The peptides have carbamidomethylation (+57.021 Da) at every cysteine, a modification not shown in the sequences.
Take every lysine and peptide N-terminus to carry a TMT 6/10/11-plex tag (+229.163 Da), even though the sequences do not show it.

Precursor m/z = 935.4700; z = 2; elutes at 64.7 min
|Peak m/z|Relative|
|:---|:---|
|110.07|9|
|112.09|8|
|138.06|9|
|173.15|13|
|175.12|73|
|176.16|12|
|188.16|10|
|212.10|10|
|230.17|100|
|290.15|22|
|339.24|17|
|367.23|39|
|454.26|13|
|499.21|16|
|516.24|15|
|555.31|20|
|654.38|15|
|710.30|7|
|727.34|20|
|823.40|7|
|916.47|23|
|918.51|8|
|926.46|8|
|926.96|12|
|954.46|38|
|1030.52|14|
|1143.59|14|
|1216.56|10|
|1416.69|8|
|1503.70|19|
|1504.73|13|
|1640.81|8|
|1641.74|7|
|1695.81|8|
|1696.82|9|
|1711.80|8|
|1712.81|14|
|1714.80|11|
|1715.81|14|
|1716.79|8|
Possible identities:
* HSTVFDNLPNPEDR 99%
Modified residues: only the fixed ones
Elemental formula: C78[13C]4H125N22[15N]O27
Bond coverage: 10 of 13
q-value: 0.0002
Assignments: 175.12 -> y1, 290.15 -> y2, 516.24 -> y4, 727.34 -> y6, 954.46 -> y8, 1216.56 -> y10, 1503.70 -> y13, 367.23 -> b1, 454.26 -> b2, 555.31 -> b3, 654.38 -> b4, 916.47 -> b6, 1030.52 -> b7, 1143.59 -> b8, 1695.81 -> b13, 499.21 -> y4-NH3, 710.30 -> y6-NH3, 823.40 -> y7-NH3, 339.24 -> a1, 926.46 -> precursor-H2O++, 926.96 -> precursor-NH3++, 212.10 -> PN internal, 110.07 -> imm(H), 112.09 -> imm(R-NH3), 230.17 -> intact tag, 1696.82 -> b13 isotope

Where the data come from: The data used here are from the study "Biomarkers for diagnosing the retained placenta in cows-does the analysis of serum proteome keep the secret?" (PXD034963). This sample is of Bos taurus origin. Conditions of this sample: material: serum; time: 12-24 h after calving; mixed groups: retained placenta and physiologic puerperium samples plus pooled internal standard. Digest: trypsin. Instrument for these spectra: Q Exactive.